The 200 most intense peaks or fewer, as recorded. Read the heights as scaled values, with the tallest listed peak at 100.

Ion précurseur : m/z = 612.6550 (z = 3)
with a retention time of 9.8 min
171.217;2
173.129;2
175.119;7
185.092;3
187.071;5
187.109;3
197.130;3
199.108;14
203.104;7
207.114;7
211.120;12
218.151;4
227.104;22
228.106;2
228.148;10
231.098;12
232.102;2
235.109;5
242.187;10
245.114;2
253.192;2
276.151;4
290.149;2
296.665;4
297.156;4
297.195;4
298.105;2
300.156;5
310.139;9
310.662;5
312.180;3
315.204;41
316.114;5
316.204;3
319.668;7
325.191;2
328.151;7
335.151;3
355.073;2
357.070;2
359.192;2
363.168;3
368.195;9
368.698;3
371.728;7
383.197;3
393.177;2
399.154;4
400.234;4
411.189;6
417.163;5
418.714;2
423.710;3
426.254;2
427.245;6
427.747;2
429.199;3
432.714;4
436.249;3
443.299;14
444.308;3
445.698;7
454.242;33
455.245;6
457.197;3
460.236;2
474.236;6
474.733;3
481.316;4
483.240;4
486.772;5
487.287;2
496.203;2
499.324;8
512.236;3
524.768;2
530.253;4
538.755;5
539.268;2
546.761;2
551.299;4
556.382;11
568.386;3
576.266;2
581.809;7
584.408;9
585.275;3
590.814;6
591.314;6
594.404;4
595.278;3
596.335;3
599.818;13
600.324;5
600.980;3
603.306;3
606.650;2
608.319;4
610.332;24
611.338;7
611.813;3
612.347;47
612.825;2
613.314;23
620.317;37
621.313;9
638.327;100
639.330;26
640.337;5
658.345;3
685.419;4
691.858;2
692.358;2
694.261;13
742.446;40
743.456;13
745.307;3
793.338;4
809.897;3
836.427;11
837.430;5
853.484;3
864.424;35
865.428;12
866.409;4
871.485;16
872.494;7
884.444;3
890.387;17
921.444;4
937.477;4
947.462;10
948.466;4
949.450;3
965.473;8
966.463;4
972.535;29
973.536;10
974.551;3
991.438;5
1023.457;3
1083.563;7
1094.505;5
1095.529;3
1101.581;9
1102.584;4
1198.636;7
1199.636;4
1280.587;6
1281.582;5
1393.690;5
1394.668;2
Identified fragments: 185.092 = int. PS; 187.071 = int. EG; 199.108 = int. PE-CO; 203.104 = int. ET-CO; 211.120 = b2-NH3; 218.151 = y2; 227.104 = int. PE; 228.106 = int. PE isotope; 228.148 = b2; 231.098 = int. ET; 232.102 = int. ET isotope; 242.187 = int. LK; 276.151 = b5++; 297.195 = y3-H2O; 298.105 = int. EGE-H2O; 300.156 = int. GEL; 310.139 = int. PET-H2O; 310.662 = b6-H2O++; 315.204 = y3; 316.114 = int. EGE; 316.204 = y3 isotope; 319.668 = b6++; 328.151 = int. PET; 359.192 = b7-H2O++; 368.195 = b7++; 368.698 = b7++ isotope; 371.728 = y7++; 411.189 = int. PEPS; 417.163 = int. ETEG; 423.710 = b8-H2O++; 427.245 = y8-H2O++; 427.747 = y8-H2O++ isotope; 429.199 = int. EGEL; 432.714 = b8++; 436.249 = y8++; 443.299 = y4; 454.242 = b4; 455.245 = b4 isotope; 457.197 = int. PETE; 474.236 = b9-H2O++; 474.733 = b9-H2O++ isotope; 483.240 = b9++; 486.772 = y9++; 512.236 = int. PSPET; 538.755 = b10-H2O++; 551.299 = b5; 556.382 = y5; 576.266 = b11++; 590.814 = y11-H2O++; 591.314 = y11-H2O++ isotope; 599.818 = y11++; 600.324 = y11++ isotope; 606.650 = precursor-H2O+++; 610.332 = a6; 611.338 = a6 isotope; 620.317 = b6-H2O; 638.327 = b6; 639.330 = b6 isotope; 640.337 = b6 2nd isotope; 685.419 = y6; 691.858 = y13++; 692.358 = y13++ isotope; 742.446 = y7; 743.456 = y7 isotope; 836.427 = b16-H2O++; 853.484 = y8-H2O; 864.424 = b8; 865.428 = b8 isotope; 871.485 = y8; 872.494 = y8 isotope; 937.477 = a9; 947.462 = b9-H2O; 948.466 = b9-H2O isotope; 965.473 = b9; 972.535 = y9; 973.536 = y9 isotope; 1083.563 = y10-H2O; 1094.505 = b10; 1101.581 = y10; 1102.584 = y10 isotope; 1198.636 = y11; 1199.636 = y11 isotope; 1280.587 = b12; 1281.582 = b12 isotope
Hits:
* ARPEPSPETEGELKPAK, 99%
Chemical formula: C79H130N22O28 | Error: +0.4 ppm | Bonds covered: 13 of 16 | Precursor neutral mass: 1834.943 Da

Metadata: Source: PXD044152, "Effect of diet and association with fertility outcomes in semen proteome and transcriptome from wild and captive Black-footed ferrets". Organism of origin: Mustela nigripes. Sample conditions: material: semen (pooled by diet group); method: C18 nanoLC 60 min, Orbitrap Exploris 480, data-dependent acquisition. The digest was prepared with trypsin.